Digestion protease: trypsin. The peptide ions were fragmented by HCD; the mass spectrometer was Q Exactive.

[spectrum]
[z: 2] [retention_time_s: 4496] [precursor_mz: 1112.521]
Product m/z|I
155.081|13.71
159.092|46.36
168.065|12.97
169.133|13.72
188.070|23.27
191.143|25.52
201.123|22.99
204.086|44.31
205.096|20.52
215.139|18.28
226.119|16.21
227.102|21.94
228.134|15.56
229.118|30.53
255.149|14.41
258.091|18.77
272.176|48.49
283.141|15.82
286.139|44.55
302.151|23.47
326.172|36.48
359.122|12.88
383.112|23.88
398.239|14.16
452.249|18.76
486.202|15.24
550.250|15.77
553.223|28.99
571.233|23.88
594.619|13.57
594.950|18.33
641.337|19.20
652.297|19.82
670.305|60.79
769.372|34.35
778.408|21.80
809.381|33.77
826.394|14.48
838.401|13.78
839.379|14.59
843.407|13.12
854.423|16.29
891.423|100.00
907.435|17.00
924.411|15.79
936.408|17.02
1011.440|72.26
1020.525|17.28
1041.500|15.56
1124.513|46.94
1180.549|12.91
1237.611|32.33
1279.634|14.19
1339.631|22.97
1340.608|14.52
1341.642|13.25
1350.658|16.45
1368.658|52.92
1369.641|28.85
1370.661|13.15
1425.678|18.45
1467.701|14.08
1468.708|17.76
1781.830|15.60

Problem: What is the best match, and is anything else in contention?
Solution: DLGINDEVMLLSDGNGEFTGK [high]

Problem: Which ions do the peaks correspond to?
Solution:
a2	201.12
b2	229.12
b3	286.14
int(NDE)	359.12
int(LGIN)	398.24
y4	452.25
y8	809.38
b8-18	838.40
b8-17	839.38
y9	924.41
y10	1011.44
y11	1124.51
y12	1237.61
y13-18	1350.66
y13	1368.66
y14	1467.70
y14 M+1	1468.71